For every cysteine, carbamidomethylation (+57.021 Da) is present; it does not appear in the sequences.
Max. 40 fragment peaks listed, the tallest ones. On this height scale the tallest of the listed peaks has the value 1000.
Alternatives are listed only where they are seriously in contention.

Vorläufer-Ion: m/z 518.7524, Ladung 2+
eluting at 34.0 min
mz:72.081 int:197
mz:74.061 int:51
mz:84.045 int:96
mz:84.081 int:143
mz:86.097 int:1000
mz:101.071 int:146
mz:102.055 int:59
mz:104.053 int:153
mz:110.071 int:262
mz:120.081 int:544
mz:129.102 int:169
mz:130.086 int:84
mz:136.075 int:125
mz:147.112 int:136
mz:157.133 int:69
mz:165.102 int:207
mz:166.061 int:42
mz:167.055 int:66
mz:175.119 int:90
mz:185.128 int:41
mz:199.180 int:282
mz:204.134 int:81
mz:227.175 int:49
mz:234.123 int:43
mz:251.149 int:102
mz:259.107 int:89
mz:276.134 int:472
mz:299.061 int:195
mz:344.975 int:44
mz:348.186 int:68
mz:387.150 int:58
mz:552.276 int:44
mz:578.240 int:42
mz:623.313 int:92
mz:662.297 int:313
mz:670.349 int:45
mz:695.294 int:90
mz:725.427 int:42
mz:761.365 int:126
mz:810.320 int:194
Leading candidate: FQVPSSDEK (confidence 90%)
PTMs: none
Matched intensity: 43%
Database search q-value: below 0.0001
Protein's organism: Sparus aurata
Precursor neutral mass: 1035.490 Da
Order not shown by the fragments: F1-Q2, P4-E8
Peak identities: immonium F at 120.08; b2 at 276.13; y6 at 662.30; immonium V at 72.08; y1-H2O at 129.10; immonium Q at 101.07; immonium K-NH3 at 84.08; y1 at 147.11; y7 at 761.37; immonium E-H2O at 84.05; b2-NH3 at 259.11; y1-NH3 at 130.09; immonium E at 102.06; int PSSD at 387.15

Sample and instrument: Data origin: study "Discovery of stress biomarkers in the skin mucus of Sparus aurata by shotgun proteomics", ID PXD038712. The sample originates from Sparus aurata. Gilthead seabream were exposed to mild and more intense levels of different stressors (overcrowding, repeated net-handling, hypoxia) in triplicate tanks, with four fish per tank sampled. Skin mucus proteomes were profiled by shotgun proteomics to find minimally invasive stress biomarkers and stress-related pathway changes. Sample details: material: skin mucus; treatment: hypoxia. Digested with trypsin. These spectra were measured on Q Exactive.